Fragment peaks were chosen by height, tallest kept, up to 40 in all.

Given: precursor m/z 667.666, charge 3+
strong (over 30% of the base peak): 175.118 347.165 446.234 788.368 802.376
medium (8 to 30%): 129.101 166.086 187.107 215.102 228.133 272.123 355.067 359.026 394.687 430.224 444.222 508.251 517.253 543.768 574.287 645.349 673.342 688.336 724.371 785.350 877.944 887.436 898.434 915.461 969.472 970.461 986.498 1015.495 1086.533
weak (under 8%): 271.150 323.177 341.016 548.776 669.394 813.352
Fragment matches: y1 +R = 175.118; y3 +GD = 347.165; y4 +V = 446.234; y6 +NQ = 688.336; y7 +N = 802.376; y8 +L = 915.461; y9 +A = 986.498; b2 +NR = 271.150; b4 +VM(ox) = 517.253; b6 +GV = 673.342; b7 +D = 788.368; b7(2+) = 394.687; b8 +V = 887.436; b8(2+) = 444.222; b9 +Q = 1015.495; b9(2+) = 508.251; b10 +A = 1086.533; b10(2+) = 543.768; y7-NH3 = 785.350; y8-NH3 = 898.434; y9-NH3 = 969.472; y10-H2O(2+) = 548.776; b7-CH4SO = 724.371; a6 = 645.349; internal VD-CO = 187.107; internal VD = 215.102; internal VQ = 228.133; internal GVD = 272.123
Likeliest peptide: NRVM(ox)GVDVQALNNQVGDR (firm)
Elemental formula: C80H137N29O29S
Explained intensity: 83%
Bond coverage: 12 of 17
Order not fixed by the main ion series: N1-R2, V3-M4, G5-V6, N13-Q14, G16-D17

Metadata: Derived from Homo sapiens. Proteins were cut into peptides with trypsin. The method of fragmentation was HCD.